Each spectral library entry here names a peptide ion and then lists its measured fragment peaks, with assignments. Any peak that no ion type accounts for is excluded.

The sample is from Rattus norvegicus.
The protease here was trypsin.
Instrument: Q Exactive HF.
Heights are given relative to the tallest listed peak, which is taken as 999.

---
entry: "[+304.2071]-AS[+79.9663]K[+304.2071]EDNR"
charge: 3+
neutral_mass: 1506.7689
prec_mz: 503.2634
peaks:
  112.087: 77  # imm R-NH3
  157.108: 23  # y1-H2O
  158.092: 42  # y1-NH3
  175.119: 239  # y1
  272.135: 175  # y2-NH3
  289.161: 999  # y2
  305.214: 98  # intact tag
  348.256: 210  # a1
  376.251: 35  # b1
  404.188: 65  # y3
  445.272: 51  # b2-H3PO4
  877.573: 54  # b3-H3PO4
  1006.616: 55  # b4-H3PO4
  1034.551: 29  # y6-H3PO4
  1121.641: 361  # b5-H3PO4
  1507.773: 96  # precursor
Probability correct: 99%

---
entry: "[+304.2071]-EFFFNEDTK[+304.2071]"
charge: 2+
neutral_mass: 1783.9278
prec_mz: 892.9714
peaks:
  120.081: 46  # imm F
  267.150: 14  # int FF-CO
  295.144: 12  # int FF
  305.214: 126  # intact tag
  406.262: 59  # a1
  434.257: 316  # b1
  451.320: 185  # y1
  552.368: 333  # y2
  553.330: 59  # a2
  581.326: 227  # b2
  649.383: 12  # y3-H2O
  667.395: 127  # y3
  700.399: 106  # a3
  728.394: 246  # b3
  778.429: 23  # y4-H2O
  796.437: 101  # y4
  847.466: 72  # a4
  875.462: 167  # b4
  883.966: 49  # precursor-H2O^2
  910.480: 167  # y5
  989.504: 134  # b5
  1057.548: 165  # y6
  1090.552: 23  # a6
  1118.548: 122  # b6
  1204.615: 105  # y7
  1215.566: 13  # b7-H2O
  1216.550: 17  # b7-NH3
  1233.575: 283  # b7
  1306.628: 15  # a8
  1316.605: 16  # b8-H2O
  1334.621: 76  # b8
  1351.687: 109  # y8
  1784.933: 999  # precursor
Probability correct: 99%

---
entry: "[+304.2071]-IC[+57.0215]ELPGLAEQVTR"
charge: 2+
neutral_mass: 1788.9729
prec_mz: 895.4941
peaks:
  175.119: 47  # y1
  259.140: 12  # y2-NH3
  305.215: 54  # intact tag
  390.304: 48  # a1
  418.299: 99  # b1
  468.245: 14  # int PGLAE
  503.294: 50  # y4
  578.330: 23  # b2
  596.304: 17  # int PGLAEQ
  679.378: 24  # a3
  703.374: 19  # y6
  707.372: 130  # b3
  792.462: 32  # a4
  820.456: 148  # b4
  873.479: 25  # y8
  886.490: 20  # precursor-H2O^2
  953.506: 31  # y9-NH3
  970.532: 238  # y9
  974.531: 26  # b6
  1083.617: 107  # y10
  1087.615: 27  # b7
  1158.655: 17  # b8
  1212.661: 38  # y11
  1287.695: 22  # b9
  1372.691: 182  # y12
  1415.754: 11  # b10
  1789.981: 999  # precursor
Probability correct: 99%

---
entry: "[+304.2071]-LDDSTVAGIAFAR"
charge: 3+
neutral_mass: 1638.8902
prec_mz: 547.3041
peaks:
  112.087: 27  # imm R-NH3
  120.081: 251  # imm F
  143.118: 98  # int VA-CO
  158.093: 54  # y1-NH3
  171.113: 72  # int VA
  173.129: 56  # int TV-CO
  175.119: 223  # y1
  191.118: 43  # int AF-CO
  201.124: 29  # int TV
  219.113: 53  # int AF
  228.134: 27  # int VAG
  229.130: 99  # y2-NH3
  231.061: 38  # int DD
  242.150: 119  # int AGI
  246.156: 42  # y2
  290.150: 22  # int AFA
  305.215: 140  # intact tag
  313.187: 32  # int AGIA
  376.198: 80  # y3-NH3
  390.304: 45  # a1
  393.225: 134  # y3
  418.299: 253  # b1
  447.235: 54  # y4-NH3
  464.262: 379  # y4
  533.325: 263  # b2
  577.346: 147  # y5
  617.342: 29  # y6-NH3
  634.368: 999  # y6
  648.353: 430  # b3
  688.378: 41  # y7-NH3
  717.374: 311  # b4-H2O
  735.385: 287  # b4
  804.473: 226  # y8
  808.437: 128  # a5
  818.422: 869  # b5-H2O
  836.432: 653  # b5
  905.518: 23  # y9
  907.509: 26  # a6
  917.490: 68  # b6-H2O
  935.502: 56  # b6
  1006.537: 27  # b7
  1063.559: 89  # b8
Probability correct: 99%